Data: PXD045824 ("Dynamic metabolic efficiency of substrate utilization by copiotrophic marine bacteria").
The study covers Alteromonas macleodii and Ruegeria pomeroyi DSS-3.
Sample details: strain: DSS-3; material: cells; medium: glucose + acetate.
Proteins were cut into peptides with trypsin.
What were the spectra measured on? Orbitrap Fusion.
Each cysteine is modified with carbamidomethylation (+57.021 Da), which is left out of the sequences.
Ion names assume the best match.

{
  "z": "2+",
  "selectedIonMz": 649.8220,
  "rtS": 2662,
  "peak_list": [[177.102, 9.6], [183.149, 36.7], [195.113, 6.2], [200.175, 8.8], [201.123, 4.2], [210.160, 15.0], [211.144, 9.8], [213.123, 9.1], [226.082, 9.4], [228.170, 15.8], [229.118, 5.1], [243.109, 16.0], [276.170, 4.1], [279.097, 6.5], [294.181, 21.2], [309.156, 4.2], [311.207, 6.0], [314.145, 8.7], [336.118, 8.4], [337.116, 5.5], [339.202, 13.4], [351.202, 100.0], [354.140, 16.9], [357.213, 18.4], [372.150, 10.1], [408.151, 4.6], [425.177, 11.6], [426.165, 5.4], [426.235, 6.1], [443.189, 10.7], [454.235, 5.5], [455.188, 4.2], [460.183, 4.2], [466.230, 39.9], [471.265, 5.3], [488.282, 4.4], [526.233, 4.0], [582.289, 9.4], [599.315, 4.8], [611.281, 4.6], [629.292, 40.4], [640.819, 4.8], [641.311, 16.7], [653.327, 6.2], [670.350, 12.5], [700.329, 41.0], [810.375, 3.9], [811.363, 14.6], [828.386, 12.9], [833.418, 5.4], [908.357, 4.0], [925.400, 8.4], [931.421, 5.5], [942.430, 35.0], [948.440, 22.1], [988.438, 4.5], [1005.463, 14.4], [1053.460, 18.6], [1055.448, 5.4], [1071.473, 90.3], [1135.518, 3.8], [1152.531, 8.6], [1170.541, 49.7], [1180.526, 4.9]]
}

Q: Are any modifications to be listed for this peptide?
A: No, there is none to report.

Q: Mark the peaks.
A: y2 +FK at 294.181, y3 +G at 351.202, y4 +D at 466.230, y5 +Y at 629.292, y6 +A at 700.329, y7 +Q at 828.386, y8 +N at 942.430, y9 +E at 1071.473, y10 +V at 1170.541, b2 +KV at 228.170, b3 +E at 357.213, b5 +NQ at 599.315, b6 +A at 670.350, b7 +Y at 833.418, b8 +D at 948.440, b9 +G at 1005.463, b10 +F at 1152.531, y2-18 at 276.170, y5-18 at 611.281, y7-18 at 810.375, y7-17 at 811.363, y8-17 at 925.400, y9-18 at 1053.460, b2-18 at 210.160, b2-17 at 211.144, b3-18 at 339.202, b5-17 at 582.289, b6-17 at 653.327, b8-17 at 931.421, b9-17 at 988.438, a2 at 200.175, parent-18^2 at 640.819, parent-17^2 at 641.311, internal VE-28 at 201.123, internal VE at 229.118, internal NQ at 243.109, internal YD at 279.097, internal NQA at 314.145, internal YDG at 336.118, internal ENQ-18 at 354.140, internal ENQ at 372.150, internal ENQA at 443.189

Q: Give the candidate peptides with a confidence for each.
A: KVENQAYDGFK
P(correct): 0.99
Other candidates: none

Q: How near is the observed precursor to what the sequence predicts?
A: -0.6 ppm, based on a calculated m/z of 649.8224.

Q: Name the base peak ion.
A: It is y3 at m/z 351.202: the last 3 residues (GFK), charge 1+.